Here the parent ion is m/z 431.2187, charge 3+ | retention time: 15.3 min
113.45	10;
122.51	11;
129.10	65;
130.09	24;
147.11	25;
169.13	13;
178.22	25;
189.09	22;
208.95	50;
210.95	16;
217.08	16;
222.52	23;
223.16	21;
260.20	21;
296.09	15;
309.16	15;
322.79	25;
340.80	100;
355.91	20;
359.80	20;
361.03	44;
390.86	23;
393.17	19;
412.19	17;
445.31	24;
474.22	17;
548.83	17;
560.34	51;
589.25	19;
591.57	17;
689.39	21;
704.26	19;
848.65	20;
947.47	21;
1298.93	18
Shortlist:
1. KSEEEEDGKLK (99%)
Molecular formula: C53H90N14O23 | Calculated monoisotopic mass: 1290.6303 Da | Mass error: +3.0 ppm | Share of listed intensity explained: 33% | Bonds covered: 7 of 10 | Protein's organism: Mus musculus | Observed mass: 1290.634 Da
What each peak is:
y1-H2O	129.10
y1-NH3	130.09
y1	147.11
y4 2+	223.16
y2	260.20
y4	445.31
b4	474.22
y5	560.34
y6	689.39
y8	947.47

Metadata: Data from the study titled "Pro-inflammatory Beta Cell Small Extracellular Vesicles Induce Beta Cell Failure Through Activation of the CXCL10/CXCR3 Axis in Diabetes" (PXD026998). The sample was taken from Mus musculus. Sample conditions: strain: MIN6; material: small extracellular vesicles from beta cells. The protease here was trypsin. The mass spectrometer used was Orbitrap Fusion Lumos, with HCD as the fragmentation method.